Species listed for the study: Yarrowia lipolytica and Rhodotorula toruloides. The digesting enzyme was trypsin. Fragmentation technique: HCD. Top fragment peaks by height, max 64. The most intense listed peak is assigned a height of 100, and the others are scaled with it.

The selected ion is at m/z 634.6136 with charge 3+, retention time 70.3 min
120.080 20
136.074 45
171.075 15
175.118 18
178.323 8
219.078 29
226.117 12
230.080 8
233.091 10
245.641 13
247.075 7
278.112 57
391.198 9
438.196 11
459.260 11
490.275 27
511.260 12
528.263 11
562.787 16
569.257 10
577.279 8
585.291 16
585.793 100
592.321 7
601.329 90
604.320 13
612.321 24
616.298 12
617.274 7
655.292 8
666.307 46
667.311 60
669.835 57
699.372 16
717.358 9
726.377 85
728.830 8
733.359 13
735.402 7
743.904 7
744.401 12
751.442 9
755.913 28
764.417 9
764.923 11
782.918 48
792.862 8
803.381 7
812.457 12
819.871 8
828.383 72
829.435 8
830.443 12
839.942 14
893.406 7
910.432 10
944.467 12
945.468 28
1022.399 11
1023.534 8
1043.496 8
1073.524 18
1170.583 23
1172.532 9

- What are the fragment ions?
  y13++ (828.38), Imm-Y (136.07), a2 (219.08), y4 (490.28), Imm-F (120.08), y1 (175.12), y5 (604.32), y6 (733.36), y4++ (245.64), b8 (1022.40), y9 (1172.53), y8 (1043.50), y12++ (792.86), y11++ (728.83), y13-NH3++ (819.87), y10++ (655.29), b2 (247.08)

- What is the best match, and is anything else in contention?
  {"DMAQFHEYFENPAFR": 0.99}

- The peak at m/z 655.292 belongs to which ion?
  m/z: 655.292 | Ion: y10++ | Description: the last 10 residues (HEYFENPAFR), charge 2+

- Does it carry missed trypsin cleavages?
  No.

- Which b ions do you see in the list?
  b2 and b8.